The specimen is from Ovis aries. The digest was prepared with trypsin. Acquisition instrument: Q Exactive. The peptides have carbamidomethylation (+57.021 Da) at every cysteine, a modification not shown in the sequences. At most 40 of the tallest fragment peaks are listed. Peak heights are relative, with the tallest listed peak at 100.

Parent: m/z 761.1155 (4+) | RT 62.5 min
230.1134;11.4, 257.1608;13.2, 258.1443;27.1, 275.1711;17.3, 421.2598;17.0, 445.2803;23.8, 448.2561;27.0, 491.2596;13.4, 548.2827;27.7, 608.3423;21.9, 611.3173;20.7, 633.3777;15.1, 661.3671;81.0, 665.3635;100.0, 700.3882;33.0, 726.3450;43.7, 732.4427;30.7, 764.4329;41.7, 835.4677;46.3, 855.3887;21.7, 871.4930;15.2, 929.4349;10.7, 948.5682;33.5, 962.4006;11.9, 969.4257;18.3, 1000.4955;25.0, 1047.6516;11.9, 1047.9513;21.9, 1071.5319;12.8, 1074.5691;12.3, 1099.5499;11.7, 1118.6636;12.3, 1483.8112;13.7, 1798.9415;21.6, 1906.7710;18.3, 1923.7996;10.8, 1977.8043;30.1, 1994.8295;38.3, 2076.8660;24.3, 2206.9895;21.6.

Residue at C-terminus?
K (lysine).

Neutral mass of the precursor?
It is 3040.433 Da, since (m/z − 1.00728) × 4 gives that value.

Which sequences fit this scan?
KGVYYDENCNSDNLNHAVLAVGYGIQK
Chance of being right: 99%

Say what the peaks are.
{"257.1608": "y2-H2O", "258.1443": "y2-NH3", "275.1711": "y2", "445.2803": "y4", "448.2561": "b4", "608.3423": "y5", "611.3173": "b5", "665.3635": "y6", "726.3450": "b6", "764.4329": "y7", "835.4677": "y8", "855.3887": "b7", "962.4006": "b16 2+", "969.4257": "b8", "1118.6636": "y11", "1798.9415": "y17", "1906.7710": "b16-NH3", "1923.7996": "b16", "1977.8043": "b17-NH3", "1994.8295": "b17", "2076.8660": "b18-NH3", "2206.9895": "b19"}

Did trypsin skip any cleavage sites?
1 altogether: after K1.